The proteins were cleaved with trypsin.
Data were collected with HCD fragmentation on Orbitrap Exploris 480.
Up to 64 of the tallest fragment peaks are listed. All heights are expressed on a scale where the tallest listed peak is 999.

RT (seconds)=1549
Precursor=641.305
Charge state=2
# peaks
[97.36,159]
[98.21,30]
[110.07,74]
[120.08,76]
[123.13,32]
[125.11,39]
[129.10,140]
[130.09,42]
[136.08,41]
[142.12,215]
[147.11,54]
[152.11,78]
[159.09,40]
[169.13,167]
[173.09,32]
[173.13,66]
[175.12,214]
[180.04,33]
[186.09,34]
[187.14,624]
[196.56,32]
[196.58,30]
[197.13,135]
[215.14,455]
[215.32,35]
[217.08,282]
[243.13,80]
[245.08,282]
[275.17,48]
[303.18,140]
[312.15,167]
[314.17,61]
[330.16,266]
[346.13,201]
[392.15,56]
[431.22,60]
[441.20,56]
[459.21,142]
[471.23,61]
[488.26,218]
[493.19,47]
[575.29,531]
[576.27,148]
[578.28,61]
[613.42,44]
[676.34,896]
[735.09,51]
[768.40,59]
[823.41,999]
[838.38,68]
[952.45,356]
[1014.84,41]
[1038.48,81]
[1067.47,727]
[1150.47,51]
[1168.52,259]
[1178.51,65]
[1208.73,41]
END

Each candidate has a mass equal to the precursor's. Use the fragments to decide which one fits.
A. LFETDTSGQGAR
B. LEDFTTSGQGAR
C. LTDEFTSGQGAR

Candidate C.

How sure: very high, 99%
Fragment matches:
823.41 → y8
676.34 → y7
1067.47 → y10
187.14 → a2
575.29 → y6
215.14 → b2
952.45 → y9
245.08 → int. DE
217.08 → int. TD
330.16 → b3
1168.52 → y11
488.26 → y5
175.12 → y1
346.13 → int. TDE
312.15 → b3-H2O
459.21 → b4
303.18 → y3
197.13 → b2-H2O
120.08 → F immonium
471.23 → y5-NH3
431.22 → a4
392.15 → int. DEF
441.20 → b4-H2O
493.19 → int. TDEF
186.09 → int. GQ